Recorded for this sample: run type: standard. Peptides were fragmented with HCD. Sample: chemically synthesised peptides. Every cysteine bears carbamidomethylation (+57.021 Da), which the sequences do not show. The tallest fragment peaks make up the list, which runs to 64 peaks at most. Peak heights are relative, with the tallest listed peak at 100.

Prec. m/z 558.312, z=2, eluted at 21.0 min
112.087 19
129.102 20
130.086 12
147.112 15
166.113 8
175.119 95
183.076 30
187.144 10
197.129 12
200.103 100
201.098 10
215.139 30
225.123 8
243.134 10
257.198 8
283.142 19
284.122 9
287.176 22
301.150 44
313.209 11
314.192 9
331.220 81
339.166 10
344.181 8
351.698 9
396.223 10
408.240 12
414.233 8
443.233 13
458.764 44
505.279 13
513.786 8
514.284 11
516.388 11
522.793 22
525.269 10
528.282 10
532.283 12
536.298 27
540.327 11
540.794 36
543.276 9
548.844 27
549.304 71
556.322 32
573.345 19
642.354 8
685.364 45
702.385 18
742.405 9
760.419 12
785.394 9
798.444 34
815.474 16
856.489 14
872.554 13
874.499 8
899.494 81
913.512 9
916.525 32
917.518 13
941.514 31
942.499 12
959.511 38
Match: AQTLELERR
Probability: 99%
Modified residues: none | Formula: C46H82N16O16 | Theoretical neutral mass: 1114.6095 Da | Backbone bonds with an ion: 7 of 8 | Precursor neutral mass: 1114.609 Da | Order not shown by the fragments: L6-E7
Identified fragments:
  200.10 b2
  175.12 y1
  331.22 y2
  899.49 y7-NH3
  549.30 parent-H2O++
  685.36 y5-NH3
  301.15 b3
  458.76 y7++
  798.44 y6-NH3
  556.32 y4-NH3
  916.53 y7
  941.51 b8
  215.14 TL internal
  183.08 b2-NH3
  522.79 y8++
  287.18 y4++
  573.35 y4
  283.14 b3-H2O
  112.09 Imm-R-NH3
  702.39 y5
  815.47 y6
  443.23 y3-NH3
  197.13 TL-H2O internal
  408.24 y6++
  313.21 y2-H2O
  514.28 y8-NH3++
  396.22 b4-H2O
  525.27 b5-H2O
  243.13 LE internal
  187.14 TL-CO internal
  351.70 y5++
  543.28 b5
  785.39 b7
  314.19 y2-NH3
  913.51 a8
  284.12 b3-NH3
  344.18 TLE internal
  225.12 LE-H2O internal
  414.23 b4
  513.79 y8-H2O++